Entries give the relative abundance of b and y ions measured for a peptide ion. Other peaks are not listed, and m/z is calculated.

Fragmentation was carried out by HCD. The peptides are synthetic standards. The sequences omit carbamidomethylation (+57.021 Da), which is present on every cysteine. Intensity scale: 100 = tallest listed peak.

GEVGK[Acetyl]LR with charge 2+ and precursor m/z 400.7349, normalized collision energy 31
175.12  9 "y1"
187.07  29 "b2"
258.17  1 "y4^2"
288.20  9 "y2"
307.70  3 "y5^2"
458.31  8 "y3"
515.33  100 "y4"
614.40  61 "y5"

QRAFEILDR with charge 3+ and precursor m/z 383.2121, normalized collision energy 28
175.12  33 "y1"
202.12  5 "y3^2"
252.14  2 "b4^2"
258.66  3 "y4^2"
285.17  4 "b2"
290.15  30 "y2"
316.66  5 "b5^2"
356.20  10 "b3"
403.23  100 "y3"
503.27  24 "b4"
510.29  3 "y8^2"
516.31  43 "y4"
632.32  70 "b5"
645.36  8 "y5"
745.40  8 "b6"

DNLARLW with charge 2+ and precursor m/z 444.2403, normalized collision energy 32
205.10  16 "y1"
230.08  57 "b2"
318.18  7 "y2"
474.28  50 "y3"
545.32  100 "y4"
570.30  9 "b5"
658.40  58 "y5"
683.38  3 "b6"

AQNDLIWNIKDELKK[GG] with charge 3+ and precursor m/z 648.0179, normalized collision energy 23
200.10  23 "b2"
314.15  2 "b3"
429.17  2 "b4"
542.26  1 "b5"
551.32  2 "y8^2"
644.36  11 "y9^2"
655.34  1 "b6"
700.90  10 "y10^2"
757.44  9 "y11^2"
814.95  13 "y12^2"
871.98  100 "y13^2"
874.50  2 "y6"
936.00  1 "y14^2"
1101.63  1 "y8"
1287.71  1 "y9"

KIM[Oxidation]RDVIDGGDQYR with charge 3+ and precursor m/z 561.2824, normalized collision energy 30
175.12  16 "y1"
242.19  4 "b2"
273.17  2 "b4^2"
291.14  1 "y4^2"
319.65  2 "y5^2"
330.68  35 "b5^2"
338.18  7 "y2"
348.16  4 "y6^2"
380.21  37 "b6^2"
405.67  6 "y7^2"
436.75  41 "b7^2"
462.21  2 "y8^2"
466.24  39 "y3"
494.27  64 "b8^2"
522.78  4 "b9^2"
551.29  3 "b10^2"
581.27  9 "y4"
608.80  17 "b11^2"
638.29  19 "y5"
647.31  5 "y11^2"
660.35  6 "b5"
672.83  4 "b12^2"
695.31  91 "y6"
720.83  46 "y12^2"
754.36  1 "b13^2"
759.42  15 "b6"
777.37  55 "y13^2"
810.34  100 "y7"
872.50  5 "b7"
923.42  15 "y8"
1022.49  4 "y9"
1137.52  2 "y10"

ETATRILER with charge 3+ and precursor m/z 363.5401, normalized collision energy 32
175.12  84 "y1"
304.16  16 "y2"
343.72  16 "y5^2"
394.24  74 "y6^2"
417.25  29 "y3"
429.76  100 "y7^2"
480.29  19 "y8^2"
530.33  24 "y4"

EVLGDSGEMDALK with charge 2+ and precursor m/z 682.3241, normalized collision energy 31
147.11  8 "y1"
229.12  52 "b2"
260.20  6 "y2"
331.23  13 "y3"
342.20  3 "b3"
399.22  1 "b4"
425.70  1 "y8^2"
446.26  11 "y4"
568.27  7 "y11^2"
577.30  14 "y5"
706.34  6 "y6"
763.37  26 "y7"
850.40  47 "y8"
965.42  30 "y9"
1022.45  100 "y10"
1135.53  59 "y11"

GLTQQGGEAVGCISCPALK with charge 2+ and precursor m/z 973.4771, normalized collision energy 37
147.11  12 "y1"
171.11  34 "b2"
260.20  20 "y2"
272.16  13 "b3"
331.23  7 "y3"
400.22  5 "b4"
428.29  100 "y4"
528.28  3 "b5"
585.30  2 "b6"
588.32  19 "y5"
675.35  30 "y6"
788.43  12 "y7"
842.40  3 "b9"
941.47  3 "b10"
948.46  9 "y8"
1005.49  46 "y9"
1104.55  19 "y10"
1175.59  18 "y11"
1304.63  5 "y12"
1361.66  4 "y13"
1418.68  17 "y14"
1546.74  2 "y15"

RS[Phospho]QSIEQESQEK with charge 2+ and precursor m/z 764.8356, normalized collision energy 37
147.11  81 "y1"
276.16  85 "y2"
324.11  41 "b2"
391.17  5 "b6^2"
404.21  26 "y3"
455.19  12 "b7^2"
491.25  100 "y4"
519.72  8 "b8^2"
539.20  9 "b4"
563.23  6 "b9^2"
620.29  32 "y5"
652.28  29 "b5"
748.35  24 "y6"
781.32  62 "b6"
877.39  28 "y7"
909.38  32 "b7"
990.47  7 "y8"
1038.43  25 "b8"
1077.51  10 "y9"
1205.56  7 "y10"
1253.52  11 "b10"
1382.56  9 "b11"

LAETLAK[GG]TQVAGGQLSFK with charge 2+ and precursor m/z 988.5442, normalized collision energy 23
294.18  22 "y2"
381.21  30 "y3"
415.22  21 "b4"
494.30  20 "y4"
528.30  29 "b5"
599.34  29 "b6"
724.90  12 "y13^2"
736.40  63 "y7"
781.44  21 "y14^2"
807.44  83 "y8"
831.96  25 "y15^2"
841.48  64 "b7"
896.48  26 "y16^2"
906.50  58 "y9"
932.00  36 "y17^2"
942.53  21 "b8"
1034.56  36 "y10"
1070.58  17 "b9"
1135.61  100 "y11"
1169.65  51 "b10"
1240.69  42 "b11"
1377.75  51 "y12"
1448.79  64 "y13"

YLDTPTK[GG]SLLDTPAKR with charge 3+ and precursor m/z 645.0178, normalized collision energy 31
175.12  10 "y1"
236.16  3 "y4^2"
277.15  21 "b2"
286.68  5 "y5^2"
344.19  2 "y6^2"
392.18  12 "b3"
400.73  2 "y7^2"
471.30  20 "y4"
493.23  7 "b4"
500.79  2 "y9^2"
572.35  24 "y5"
621.86  8 "y10^2"
672.39  7 "y11^2"
687.38  29 "y6"
720.91  100 "y12^2"
771.44  34 "y13^2"
800.46  25 "y7"
828.95  70 "y14^2"
885.49  13 "y15^2"
913.55  8 "y8"
1000.58  17 "y9"
1020.50  2 "b8"
1242.72  2 "y10"

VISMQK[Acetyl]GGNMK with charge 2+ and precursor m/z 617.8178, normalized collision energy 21
147.11  6 "y1"
213.16  33 "b2"
278.15  2 "y2"
300.19  9 "b3"
402.71  5 "y7^2"
449.22  2 "y4"
468.23  7 "y8^2"
506.24  17 "y5"
511.74  43 "y9^2"
559.29  2 "b5"
568.28  10 "y10^2"
676.34  12 "y6"
729.40  7 "b6"
804.40  16 "y7"
935.44  13 "y8"
1022.48  100 "y9"

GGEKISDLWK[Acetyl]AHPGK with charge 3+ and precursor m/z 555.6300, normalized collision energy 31
115.05  1 "b2"
147.11  11 "y1"
204.13  13 "y2"
255.15  2 "y5^2"
301.19  100 "y3"
340.20  14 "y6^2"
372.19  5 "b4"
433.24  23 "y7^2"
438.25  14 "y4"
485.27  17 "b5"
489.78  12 "y8^2"
493.75  3 "b9^2"
509.28  48 "y5"
572.30  7 "b6"
590.81  9 "y10^2"
647.35  6 "y11^2"
679.39  77 "y6"
682.85  13 "b12^2"
687.33  51 "b7"
759.89  3 "b14^2"
800.41  52 "b8"
865.47  34 "y7"
978.55  2 "y8"
986.49  14 "b9"
1156.60  2 "b10"
1227.64  4 "b11"

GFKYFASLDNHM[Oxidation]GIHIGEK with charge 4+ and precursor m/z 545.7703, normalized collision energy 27
147.11  15 "y1"
205.10  5 "b2"
292.16  15 "y5^2"
333.18  25 "y3"
384.53  25 "y10^3"
422.87  10 "y11^3"
446.26  20 "y4"
460.56  30 "y12^3"
489.57  40 "y13^3"
496.26  25 "b4"
513.25  15 "y14^3"
519.26  30 "y9^2"
562.28  15 "y15^3"
576.28  50 "y10^2"
578.94  10 "b15^3"
583.32  15 "y5"
616.63  35 "b16^3"
633.80  100 "y11^2"
643.32  25 "b5"
659.33  35 "y17^3"
678.66  20 "b18^3"
690.34  60 "y12^2"
714.36  25 "b6"
733.86  100 "y13^2"
753.43  15 "y7"
769.38  85 "y14^2"
801.39  30 "b7"
842.91  30 "y15^2"
1029.50  5 "b9"